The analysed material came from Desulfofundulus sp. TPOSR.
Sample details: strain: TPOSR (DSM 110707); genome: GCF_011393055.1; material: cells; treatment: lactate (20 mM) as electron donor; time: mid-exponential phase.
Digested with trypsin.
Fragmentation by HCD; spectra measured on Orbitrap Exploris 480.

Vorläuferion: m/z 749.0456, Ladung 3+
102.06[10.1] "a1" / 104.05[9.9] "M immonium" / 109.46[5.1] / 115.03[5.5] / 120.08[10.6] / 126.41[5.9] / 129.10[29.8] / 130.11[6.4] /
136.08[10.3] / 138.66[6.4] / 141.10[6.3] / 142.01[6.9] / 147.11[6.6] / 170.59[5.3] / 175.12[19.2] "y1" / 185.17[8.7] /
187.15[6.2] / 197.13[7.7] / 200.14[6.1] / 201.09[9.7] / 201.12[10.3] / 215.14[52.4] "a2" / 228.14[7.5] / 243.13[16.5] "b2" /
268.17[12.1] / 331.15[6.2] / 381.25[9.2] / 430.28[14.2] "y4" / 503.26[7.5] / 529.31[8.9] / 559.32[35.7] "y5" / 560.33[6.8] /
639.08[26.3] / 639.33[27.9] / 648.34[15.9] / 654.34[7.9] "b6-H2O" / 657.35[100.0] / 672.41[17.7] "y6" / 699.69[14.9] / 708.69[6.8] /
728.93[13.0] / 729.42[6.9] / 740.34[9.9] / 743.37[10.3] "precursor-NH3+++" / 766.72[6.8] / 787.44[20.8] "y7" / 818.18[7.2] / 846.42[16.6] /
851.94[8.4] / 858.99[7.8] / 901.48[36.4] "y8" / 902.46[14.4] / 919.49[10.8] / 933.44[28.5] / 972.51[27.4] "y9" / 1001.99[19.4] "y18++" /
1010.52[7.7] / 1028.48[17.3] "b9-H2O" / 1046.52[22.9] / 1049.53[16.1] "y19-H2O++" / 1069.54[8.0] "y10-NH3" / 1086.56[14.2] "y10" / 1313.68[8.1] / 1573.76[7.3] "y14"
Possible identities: {"EIAETKMQDLNANDIEAAIR": "near certain"}
PTMs: none
Elemental formula: C93H157N27O35S
Theoretical neutral mass: 2244.1056 Da
Explained intensity: 39%
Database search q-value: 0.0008
Protein: Large ribosomal subunit protein uL11 (rplK, A0A1M6LZB5)
Residues: 107-126
Precursor neutral mass: 2244.115 Da
Order not fixed by the main ion series: E1-I2, A3-K6, M7-L10, A17-I19